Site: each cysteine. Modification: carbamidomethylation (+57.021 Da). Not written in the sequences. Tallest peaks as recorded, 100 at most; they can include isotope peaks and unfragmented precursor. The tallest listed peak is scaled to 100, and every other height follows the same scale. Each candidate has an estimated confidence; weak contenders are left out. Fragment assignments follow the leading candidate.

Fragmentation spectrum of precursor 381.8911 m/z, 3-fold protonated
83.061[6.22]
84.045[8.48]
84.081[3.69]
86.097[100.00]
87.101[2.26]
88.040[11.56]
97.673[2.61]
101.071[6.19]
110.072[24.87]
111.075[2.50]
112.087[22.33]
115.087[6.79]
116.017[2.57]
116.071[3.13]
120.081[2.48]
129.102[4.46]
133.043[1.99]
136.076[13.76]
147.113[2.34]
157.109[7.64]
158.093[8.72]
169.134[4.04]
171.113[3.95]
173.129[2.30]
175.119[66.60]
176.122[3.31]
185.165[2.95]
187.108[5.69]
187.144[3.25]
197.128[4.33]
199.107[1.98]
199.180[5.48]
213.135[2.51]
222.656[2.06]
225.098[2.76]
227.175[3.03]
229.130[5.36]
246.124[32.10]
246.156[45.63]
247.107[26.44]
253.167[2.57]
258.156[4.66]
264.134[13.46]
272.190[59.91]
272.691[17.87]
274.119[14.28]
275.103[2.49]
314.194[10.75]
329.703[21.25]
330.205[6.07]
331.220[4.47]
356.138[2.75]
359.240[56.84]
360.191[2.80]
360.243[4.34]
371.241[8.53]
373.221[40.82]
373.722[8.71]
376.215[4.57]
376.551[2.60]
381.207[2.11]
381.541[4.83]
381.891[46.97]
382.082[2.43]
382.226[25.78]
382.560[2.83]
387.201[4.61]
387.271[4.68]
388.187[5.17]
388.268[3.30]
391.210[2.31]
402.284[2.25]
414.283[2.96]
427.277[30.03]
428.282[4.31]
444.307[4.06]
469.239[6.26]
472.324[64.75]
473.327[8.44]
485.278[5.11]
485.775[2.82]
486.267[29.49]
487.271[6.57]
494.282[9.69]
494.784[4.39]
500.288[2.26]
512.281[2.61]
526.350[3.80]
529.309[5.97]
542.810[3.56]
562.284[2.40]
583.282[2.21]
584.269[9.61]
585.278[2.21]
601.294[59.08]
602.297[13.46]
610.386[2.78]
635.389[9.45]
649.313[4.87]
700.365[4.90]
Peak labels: 175.119 y1, 331.220 y2, 444.307 y3, 222.656 y3++, 272.190 y4++, 329.703 y5++, 494.282 y8++, 258.156 b2, 371.241 b3, 486.267 b4, 601.294 b5, 700.365 b6, 485.278 b8++, 157.109 y1-H2O, 158.093 y1-NH3, 314.194 y2-NH3, 427.277 y3-NH3, 526.350 y4-NH3, 469.239 b4-NH3, 583.282 b5-H2O, 584.269 b5-NH3, 376.215 precursor-NH3+++, 381.891 precursor+++, 86.097 immonium L/I, 88.040 immonium D, 112.087 immonium R-NH3, 87.101 immonium L/I M+1, 176.122 y1 M+1, 272.691 y4++ M+1, 330.205 y5++ M+1, 376.551 precursor-NH3+++ M+1, 382.226 precursor+++ M+1, 382.560 precursor+++ M+2, 428.282 y3-NH3 M+1, 485.775 b8++ M+1, 487.271 b4 M+1, 494.784 y8++ M+1, 585.278 b5-NH3 M+1, 602.297 b5 M+1
Leading candidate: RTLDDVLRR (near certain)
Modified residues: none; Monoisotopic mass: 1142.6520 Da; Error: -0.5 ppm; Explained intensity: 54%; Cleavages seen: 8 of 8; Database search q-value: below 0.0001; Protein match: Uncharacterized protein (LtaPh_3618400, A0A640KW77); Protein positions: 390-398; Taxon: Leishmania tarentolae; Precursor neutral mass: 1142.651 Da; Order not fixed by the main ion series: none

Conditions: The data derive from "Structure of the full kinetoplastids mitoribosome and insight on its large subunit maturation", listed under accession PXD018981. Species listed for the study: Leishmania tarentolae and Trypanosoma cruzi cruzi. Enzyme used for proteolysis: trypsin. Peptides were fragmented with HCD and the spectra were recorded on Q Exactive.